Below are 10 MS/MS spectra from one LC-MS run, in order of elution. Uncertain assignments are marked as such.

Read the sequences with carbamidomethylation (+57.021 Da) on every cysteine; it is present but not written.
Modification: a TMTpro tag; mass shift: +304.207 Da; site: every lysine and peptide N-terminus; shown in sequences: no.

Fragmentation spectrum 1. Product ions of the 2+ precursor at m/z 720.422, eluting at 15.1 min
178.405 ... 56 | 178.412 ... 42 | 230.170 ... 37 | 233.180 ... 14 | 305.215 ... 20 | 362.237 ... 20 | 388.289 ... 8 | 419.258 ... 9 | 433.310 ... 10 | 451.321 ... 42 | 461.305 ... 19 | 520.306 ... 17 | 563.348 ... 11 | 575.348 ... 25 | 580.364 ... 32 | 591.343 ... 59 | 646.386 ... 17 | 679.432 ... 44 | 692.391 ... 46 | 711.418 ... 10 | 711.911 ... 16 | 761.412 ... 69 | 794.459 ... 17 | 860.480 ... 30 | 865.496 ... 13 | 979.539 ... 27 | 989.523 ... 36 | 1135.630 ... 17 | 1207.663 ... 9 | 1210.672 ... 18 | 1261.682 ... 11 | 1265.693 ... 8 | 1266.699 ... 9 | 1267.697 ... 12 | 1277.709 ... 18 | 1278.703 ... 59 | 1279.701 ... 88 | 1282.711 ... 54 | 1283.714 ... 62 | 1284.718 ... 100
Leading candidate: GVNADVEK (confidence 99%)
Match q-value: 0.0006 | Peptide ends: one end was not made by the enzyme
Peak annotations: tag ion 305.215 | b1 362.237 | a2 433.310 | y1 451.321 | b2 461.305 | b3 575.348 | y2 580.364 | b4 646.386 | y3 679.432 | precursor-H2O++ 711.418 | precursor-NH3++ 711.911 | b5 761.412 | y4 794.459 | b6 860.480 | y5 865.496 | y6 979.539 | b7 989.523

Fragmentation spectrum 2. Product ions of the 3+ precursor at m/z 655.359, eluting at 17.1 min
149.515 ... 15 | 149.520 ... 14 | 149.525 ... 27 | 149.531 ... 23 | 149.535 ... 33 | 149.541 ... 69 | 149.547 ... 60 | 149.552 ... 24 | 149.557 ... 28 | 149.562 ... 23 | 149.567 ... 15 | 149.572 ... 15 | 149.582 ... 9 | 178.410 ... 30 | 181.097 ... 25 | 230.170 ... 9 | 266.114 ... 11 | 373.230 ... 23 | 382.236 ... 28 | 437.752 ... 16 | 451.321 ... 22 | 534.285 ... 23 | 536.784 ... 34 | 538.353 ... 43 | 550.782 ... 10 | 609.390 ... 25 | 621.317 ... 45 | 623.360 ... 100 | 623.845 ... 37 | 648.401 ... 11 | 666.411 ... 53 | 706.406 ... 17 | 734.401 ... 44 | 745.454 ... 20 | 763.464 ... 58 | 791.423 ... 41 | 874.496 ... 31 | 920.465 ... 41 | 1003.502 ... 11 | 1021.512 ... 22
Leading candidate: GGDSIGETPT(-18.01)PGASK (confidence 70%) / GGDSIGET(-18.01)PTPGASK (confidence 15%)
The site of the modification is ambiguous.
Peak annotations (first sequence): int PT(-18.01) 181.097 | y5-H2O++ 373.230 | y5++ 382.236 | y1 451.321 | b3 534.285 | y2 538.353 | y3 609.390 | b4 621.317 | y4-H2O 648.401 | y4 666.411 | a5 706.406 | b5 734.401 | y5-H2O 745.454 | y5 763.464 | b6 791.423 | b7 920.465 | b8-H2O 1003.502 | b8 1021.512

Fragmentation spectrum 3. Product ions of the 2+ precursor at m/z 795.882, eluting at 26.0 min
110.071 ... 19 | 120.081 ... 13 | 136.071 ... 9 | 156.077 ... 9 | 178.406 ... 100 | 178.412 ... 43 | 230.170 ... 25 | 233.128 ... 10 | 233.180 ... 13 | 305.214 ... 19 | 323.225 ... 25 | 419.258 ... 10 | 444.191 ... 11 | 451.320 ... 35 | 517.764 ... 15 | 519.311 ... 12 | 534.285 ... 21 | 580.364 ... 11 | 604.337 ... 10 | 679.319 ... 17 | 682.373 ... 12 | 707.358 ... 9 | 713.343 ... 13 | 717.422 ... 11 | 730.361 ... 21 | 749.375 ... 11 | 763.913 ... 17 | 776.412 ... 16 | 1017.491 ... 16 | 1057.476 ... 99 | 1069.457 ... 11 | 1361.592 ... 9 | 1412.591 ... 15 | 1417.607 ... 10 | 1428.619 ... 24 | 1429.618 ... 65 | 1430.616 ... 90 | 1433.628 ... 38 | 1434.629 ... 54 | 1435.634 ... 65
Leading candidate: NDGSAERPYFM (confidence 99%)
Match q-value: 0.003 | Peptide ends: one end was not made by the enzyme
Peak annotations: immonium F 120.081 | tag ion 305.214 | b1 419.258 | b7++ 517.764 | b2 534.285 | y5 713.343 | b5 749.375 | b7-NH3 1017.491 | y9 1057.476

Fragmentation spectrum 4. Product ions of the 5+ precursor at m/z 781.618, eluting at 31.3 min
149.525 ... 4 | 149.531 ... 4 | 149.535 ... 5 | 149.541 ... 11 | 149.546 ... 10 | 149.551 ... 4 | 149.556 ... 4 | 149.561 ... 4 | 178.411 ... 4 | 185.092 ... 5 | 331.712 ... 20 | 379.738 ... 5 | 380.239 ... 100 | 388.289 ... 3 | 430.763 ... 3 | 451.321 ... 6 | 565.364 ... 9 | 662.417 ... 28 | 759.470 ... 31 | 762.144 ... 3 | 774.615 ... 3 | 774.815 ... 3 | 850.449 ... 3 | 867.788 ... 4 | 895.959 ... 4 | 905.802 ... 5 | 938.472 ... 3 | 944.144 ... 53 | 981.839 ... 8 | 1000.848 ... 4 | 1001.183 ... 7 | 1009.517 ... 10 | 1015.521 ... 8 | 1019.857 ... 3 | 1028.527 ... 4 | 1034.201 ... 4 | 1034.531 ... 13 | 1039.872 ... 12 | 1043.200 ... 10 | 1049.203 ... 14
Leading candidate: ELSSETSGIARPEEGRPVVSGTGNDITTPPNK (confidence 90%)
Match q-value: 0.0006 | Peptide ends: one end was not made by the enzyme
Peak annotations: y3++ 331.712 | y4++ 380.239 | y5++ 430.763 | y1 451.321 | y2 565.364 | y3 662.417 | y4 759.470 | b5 850.449 | b23+++ 867.788 | b14++ 895.959 | b24+++ 905.802 | b25+++ 944.144 | b26+++ 981.839 | b27+++ 1015.521 | b28+++ 1049.203

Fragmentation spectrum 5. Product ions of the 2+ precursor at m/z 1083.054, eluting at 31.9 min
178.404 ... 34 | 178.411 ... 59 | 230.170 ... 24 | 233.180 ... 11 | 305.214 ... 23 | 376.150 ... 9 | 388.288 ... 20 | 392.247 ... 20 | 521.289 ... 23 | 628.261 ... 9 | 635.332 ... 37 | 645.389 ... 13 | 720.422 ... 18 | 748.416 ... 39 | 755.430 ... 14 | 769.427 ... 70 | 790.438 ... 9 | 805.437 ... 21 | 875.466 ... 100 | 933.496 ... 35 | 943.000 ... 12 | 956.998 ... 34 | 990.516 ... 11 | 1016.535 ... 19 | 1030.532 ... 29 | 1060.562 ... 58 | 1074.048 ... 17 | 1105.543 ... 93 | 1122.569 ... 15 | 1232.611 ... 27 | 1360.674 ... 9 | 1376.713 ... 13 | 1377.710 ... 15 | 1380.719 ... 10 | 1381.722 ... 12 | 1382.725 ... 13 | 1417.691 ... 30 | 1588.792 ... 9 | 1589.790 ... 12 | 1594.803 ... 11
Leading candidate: SENLGQGDKPDYFS (confidence 99%)
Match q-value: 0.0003 | Peptide ends: one end was not made by the enzyme
Peak annotations: tag ion 305.214 | int PDY 376.150 | b1 392.247 | b2 521.289 | y5 628.261 | b3 635.332 | int DKP 645.389 | a4 720.422 | b4 748.416 | b9++ 769.427 | b5 805.437 | b11++ 875.466 | b6 933.496 | b12++ 956.998 | b7 990.516 | b13++ 1030.532 | y6 1060.562 | precursor-H2O++ 1074.048 | b8 1105.543 | y8 1232.611 | y9 1360.674 | y10 1417.691

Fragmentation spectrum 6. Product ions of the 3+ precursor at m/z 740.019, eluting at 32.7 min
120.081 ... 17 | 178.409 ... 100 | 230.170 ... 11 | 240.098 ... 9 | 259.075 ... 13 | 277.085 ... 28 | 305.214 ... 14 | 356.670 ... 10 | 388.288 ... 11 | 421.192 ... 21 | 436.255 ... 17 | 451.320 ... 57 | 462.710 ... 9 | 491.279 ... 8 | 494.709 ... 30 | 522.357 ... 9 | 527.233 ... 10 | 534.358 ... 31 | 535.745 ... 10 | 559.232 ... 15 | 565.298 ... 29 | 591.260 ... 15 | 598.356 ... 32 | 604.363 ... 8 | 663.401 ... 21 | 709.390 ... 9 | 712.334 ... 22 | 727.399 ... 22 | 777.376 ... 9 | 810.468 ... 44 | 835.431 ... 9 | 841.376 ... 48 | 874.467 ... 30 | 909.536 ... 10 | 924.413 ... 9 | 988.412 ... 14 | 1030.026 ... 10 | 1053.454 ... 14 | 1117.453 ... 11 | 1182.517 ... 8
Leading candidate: MEM(+31.99)EMEQVFEM(+15.99)K (confidence 45%) / MEMEM(+31.99)EQVFEM(+15.99)K (confidence 40%)
The site of the modification is ambiguous.
Peak annotations (first sequence): immonium F 120.081 | tag ion 305.214 | b1 436.255 | y1 451.320 | y2-CH4SO 534.358 | b2 565.298 | y2 598.356 | y3-CH4SO 663.401 | y3-H2O 709.390 | y3 727.399 | y4-CH4SO 810.468 | y4 874.467 | y5-CH4SO 909.536 | b5 988.412 | b6 1117.453

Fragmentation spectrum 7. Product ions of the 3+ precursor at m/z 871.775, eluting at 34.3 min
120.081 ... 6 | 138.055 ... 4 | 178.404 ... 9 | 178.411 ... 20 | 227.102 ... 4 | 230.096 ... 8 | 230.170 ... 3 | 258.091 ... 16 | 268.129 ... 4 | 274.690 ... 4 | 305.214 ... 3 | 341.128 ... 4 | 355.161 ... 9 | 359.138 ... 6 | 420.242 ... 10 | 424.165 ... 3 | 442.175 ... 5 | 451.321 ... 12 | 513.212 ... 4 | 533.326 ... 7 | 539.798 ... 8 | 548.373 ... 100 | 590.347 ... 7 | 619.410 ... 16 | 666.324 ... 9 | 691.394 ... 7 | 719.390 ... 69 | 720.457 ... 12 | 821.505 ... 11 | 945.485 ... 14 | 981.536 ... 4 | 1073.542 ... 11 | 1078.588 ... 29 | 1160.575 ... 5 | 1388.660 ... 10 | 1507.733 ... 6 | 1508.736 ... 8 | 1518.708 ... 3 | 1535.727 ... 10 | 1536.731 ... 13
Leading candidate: DLGEPEQSNGGFPCTTAPK (confidence 99%)
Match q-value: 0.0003 | Peptide ends: one end was not made by the enzyme
Peak annotations: immonium F 120.081 | int EP 227.102 | int PC-CO 230.096 | int PC 258.091 | y2++ 274.690 | tag ion 305.214 | int PCT-H2O 341.128 | int PEQ 355.161 | int PCT 359.138 | b1 420.242 | y1 451.321 | b2 533.326 | y7++ 539.798 | y2 548.373 | b3 590.347 | y3 619.410 | a4 691.394 | b4 719.390 | y4 720.457 | y5 821.505 | b6 945.485 | y6 981.536 | b7 1073.542 | y7 1078.588 | b8 1160.575 | b11 1388.660 | a12 1507.733 | a12 iso1 1508.736 | b12-NH3 1518.708 | b12 1535.727 | b12 iso1 1536.731

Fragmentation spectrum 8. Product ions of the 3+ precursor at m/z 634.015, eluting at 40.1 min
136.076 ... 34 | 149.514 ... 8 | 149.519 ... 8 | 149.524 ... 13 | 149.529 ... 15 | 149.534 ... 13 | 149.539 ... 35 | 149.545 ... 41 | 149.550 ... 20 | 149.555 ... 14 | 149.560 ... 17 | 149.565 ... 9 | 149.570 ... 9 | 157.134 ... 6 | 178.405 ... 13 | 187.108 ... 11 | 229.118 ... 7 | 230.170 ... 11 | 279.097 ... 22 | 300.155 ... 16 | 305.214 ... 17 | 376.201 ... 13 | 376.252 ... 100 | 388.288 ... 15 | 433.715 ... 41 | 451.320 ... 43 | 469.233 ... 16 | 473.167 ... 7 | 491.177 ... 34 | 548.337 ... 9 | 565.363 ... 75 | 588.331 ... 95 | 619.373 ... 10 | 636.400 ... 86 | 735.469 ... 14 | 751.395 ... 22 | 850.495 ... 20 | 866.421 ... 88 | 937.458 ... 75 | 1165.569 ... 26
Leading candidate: APDYDALDVANK (confidence 99%)
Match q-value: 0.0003 | Peptide ends: one end was not made by the enzyme
Peak annotations: immonium Y 136.076 | int LD 229.118 | int DY 279.097 | int DAL 300.155 | tag ion 305.214 | b1 376.252 | y1 451.320 | int PDYD 491.177 | y2-NH3 548.337 | y2 565.363 | b3 588.331 | y3-NH3 619.373 | y3 636.400 | y4 735.469 | b4 751.395 | y5 850.495 | b5 866.421 | b6 937.458 | b8 1165.569

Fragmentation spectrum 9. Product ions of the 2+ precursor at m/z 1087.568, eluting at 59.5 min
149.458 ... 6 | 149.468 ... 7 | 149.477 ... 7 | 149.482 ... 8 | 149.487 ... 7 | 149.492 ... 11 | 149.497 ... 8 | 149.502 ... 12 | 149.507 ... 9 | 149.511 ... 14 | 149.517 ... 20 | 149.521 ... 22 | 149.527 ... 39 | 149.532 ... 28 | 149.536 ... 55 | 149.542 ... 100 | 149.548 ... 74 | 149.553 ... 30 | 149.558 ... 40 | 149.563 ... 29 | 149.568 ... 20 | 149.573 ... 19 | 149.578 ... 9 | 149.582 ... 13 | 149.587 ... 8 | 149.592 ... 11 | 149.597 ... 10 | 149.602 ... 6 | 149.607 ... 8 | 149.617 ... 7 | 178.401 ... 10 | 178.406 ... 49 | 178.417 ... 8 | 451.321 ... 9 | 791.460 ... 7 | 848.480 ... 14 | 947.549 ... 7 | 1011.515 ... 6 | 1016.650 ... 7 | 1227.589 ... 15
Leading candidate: LEEMGFTDVGPENK (confidence 85%)
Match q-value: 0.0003
Peak annotations: y1 451.321 | y4 791.460 | y5 848.480 | y6 947.549 | b6 1011.515 | b8 1227.589

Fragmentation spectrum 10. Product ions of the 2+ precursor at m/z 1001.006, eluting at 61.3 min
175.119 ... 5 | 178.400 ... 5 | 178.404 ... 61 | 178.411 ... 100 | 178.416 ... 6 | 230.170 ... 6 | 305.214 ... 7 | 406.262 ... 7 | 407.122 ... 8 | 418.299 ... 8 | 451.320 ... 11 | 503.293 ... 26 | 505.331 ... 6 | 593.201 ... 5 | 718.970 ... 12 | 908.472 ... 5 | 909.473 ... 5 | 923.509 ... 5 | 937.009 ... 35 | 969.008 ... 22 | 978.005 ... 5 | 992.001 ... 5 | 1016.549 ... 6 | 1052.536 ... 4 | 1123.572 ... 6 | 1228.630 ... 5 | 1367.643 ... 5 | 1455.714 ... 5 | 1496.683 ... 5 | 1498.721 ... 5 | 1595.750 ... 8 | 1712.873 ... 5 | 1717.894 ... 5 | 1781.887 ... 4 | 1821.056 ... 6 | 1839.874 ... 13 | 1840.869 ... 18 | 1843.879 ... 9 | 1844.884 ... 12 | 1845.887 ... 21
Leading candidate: TVES(+27.99)EAASYLDQISR (confidence 85%)
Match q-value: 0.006
Peak annotations: y1 175.119 | tag ion 305.214 | b1 406.262 | y4 503.293 | b2 505.331 | precursor-H2O++ 992.001 | y9 1052.536 | y10 1123.572 | y12 1367.643 | y13 1496.683 | b11 1498.721 | y14 1595.750

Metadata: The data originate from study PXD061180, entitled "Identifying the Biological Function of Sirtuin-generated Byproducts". The sample was taken from Homo sapiens. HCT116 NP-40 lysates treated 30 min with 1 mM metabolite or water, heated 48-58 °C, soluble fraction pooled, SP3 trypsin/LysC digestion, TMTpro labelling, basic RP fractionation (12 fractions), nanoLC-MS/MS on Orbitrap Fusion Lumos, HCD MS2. Experimental condition: strain: HCT116; material: cell lysate; extract: soluble fraction after 48-58 °C heat gradient; multiplexed treatments: water control, O-acetyl-ADP-ribose, ADP-ribose, nicotinamide, NAD, AMP (1 mM each). Digestion protease: trypsin. Run on Orbitrap Fusion Lumos, fragmented with HCD.